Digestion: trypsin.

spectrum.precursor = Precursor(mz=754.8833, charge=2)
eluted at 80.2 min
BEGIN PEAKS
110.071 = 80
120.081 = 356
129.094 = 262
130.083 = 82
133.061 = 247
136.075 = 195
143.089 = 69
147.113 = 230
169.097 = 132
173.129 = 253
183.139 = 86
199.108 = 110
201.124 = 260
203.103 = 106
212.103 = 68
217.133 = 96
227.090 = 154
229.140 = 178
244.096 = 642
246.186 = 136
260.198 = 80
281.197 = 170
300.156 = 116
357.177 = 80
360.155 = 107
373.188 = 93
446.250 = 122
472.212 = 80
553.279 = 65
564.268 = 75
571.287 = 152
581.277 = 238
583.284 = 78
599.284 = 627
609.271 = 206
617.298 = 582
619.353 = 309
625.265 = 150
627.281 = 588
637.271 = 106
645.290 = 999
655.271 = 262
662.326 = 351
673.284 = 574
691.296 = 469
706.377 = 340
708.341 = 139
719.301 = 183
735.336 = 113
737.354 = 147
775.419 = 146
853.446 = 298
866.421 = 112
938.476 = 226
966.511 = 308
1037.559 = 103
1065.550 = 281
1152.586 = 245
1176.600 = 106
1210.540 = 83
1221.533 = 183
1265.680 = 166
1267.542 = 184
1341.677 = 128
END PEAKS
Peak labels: 147.113: y_1, 260.198: y_2, 619.353: y_5, 706.377: y_6, 853.446: y_7, 966.511: y_8, 1037.559: y_9, 1152.586: y_10, 1265.680: y_11, 244.096: b_2, 357.177: b_3, 472.212: b_4, 300.156: LDA internal, 360.155: PFD internal, 120.081: immonium F
Leading candidate: DQLDALFSPFDLK - high
Mods: none
Elemental formula: C70H105N15O22
Bonds covered: 9 of 12
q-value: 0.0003
Measured neutral mass: 1507.752 Da
Order taken from the database: D1-Q2, P9-D11